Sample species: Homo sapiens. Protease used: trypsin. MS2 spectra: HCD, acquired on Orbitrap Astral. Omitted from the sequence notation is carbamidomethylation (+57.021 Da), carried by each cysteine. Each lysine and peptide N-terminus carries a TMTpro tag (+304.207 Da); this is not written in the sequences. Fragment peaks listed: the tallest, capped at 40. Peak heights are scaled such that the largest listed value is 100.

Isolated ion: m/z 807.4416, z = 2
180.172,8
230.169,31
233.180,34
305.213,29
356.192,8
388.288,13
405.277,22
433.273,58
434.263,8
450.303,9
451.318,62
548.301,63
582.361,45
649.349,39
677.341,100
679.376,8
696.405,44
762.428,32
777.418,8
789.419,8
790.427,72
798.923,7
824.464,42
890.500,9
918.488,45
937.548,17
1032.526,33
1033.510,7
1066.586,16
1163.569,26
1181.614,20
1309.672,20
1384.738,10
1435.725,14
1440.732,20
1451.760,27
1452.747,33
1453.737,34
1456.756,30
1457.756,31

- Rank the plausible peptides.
  QDEIQNMK, probability 99%

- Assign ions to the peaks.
  677.34 -> b3+, 790.43 -> b4+, 548.30 -> b2+, 451.32 -> y1+, 433.27 -> b1+, 582.36 -> y2+, 918.49 -> b5+, 696.41 -> y3+, 824.46 -> y4+, 649.35 -> a3+, 1032.53 -> b6+, 762.43 -> a4+, 305.21 -> whole tag, 1163.57 -> b7+, 405.28 -> a1+, 1181.61 -> y7+, 937.55 -> y5+, 1066.59 -> y6+, 679.38 -> y3-NH3+, 356.19 -> int(IQN), 798.92 -> prec-NH3++

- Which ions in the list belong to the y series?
  y1, y2, y3, y4, y5, y6 and y7.